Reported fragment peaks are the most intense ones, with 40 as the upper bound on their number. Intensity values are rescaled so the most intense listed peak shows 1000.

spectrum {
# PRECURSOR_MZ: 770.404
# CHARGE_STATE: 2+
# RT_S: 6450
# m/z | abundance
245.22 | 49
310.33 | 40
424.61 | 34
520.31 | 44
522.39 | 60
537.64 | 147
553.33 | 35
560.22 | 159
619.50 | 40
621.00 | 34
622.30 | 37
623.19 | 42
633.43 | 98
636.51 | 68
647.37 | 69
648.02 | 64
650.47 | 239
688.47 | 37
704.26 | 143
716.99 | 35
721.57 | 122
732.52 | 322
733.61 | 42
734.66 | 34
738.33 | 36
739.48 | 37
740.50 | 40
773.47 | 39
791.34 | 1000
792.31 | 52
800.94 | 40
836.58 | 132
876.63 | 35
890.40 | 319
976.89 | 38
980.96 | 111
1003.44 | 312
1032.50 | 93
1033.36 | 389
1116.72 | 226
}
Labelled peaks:
- 560.22: y5
- 647.37: y6
- 704.26: y7
- 791.34: y8
- 890.40: y9
- 1003.44: y10
- 1116.72: y11
- 537.64: b5
- 650.47: b6
- 836.58: b8
- 773.47: y8-H2O
- 520.31: b5-NH3
- 633.43: b6-NH3
- 732.52: b7-NH3
- 876.63: b9-NH3
- 721.57: a7
- 733.61: b7-NH3 isotope
- 792.31: y8 isotope
Best match: NLPVILVSGSPNTND
Confidence: 99%
Next best: none
Modified residues: none; Chemical formula: C66H110N18O24; Matched intensity: 72%; Cleavages seen: 7 of 14; Source protein: Probable pyruvate decarboxylase Pdc101 (pdc101, Q92345); Precursor neutral mass: 1538.793 Da; Peptide ends: one end was not made by the enzyme; Order not fixed by the main ion series: N1-V4, P11-D15

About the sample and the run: Sample organism: Schizosaccharomyces pombe OY26. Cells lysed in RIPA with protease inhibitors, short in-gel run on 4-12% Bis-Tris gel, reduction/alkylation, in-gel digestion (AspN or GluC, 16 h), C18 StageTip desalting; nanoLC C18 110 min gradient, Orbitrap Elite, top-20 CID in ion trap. Sample details: strain: oy26; material: whole cell lysate; extract: in-gel digest with GluC. Digestion of the proteins employed Glu-C. Acquired on LTQ Orbitrap Elite with CID. Fragments were measured at unit resolution, so match them within 0.5 m/z.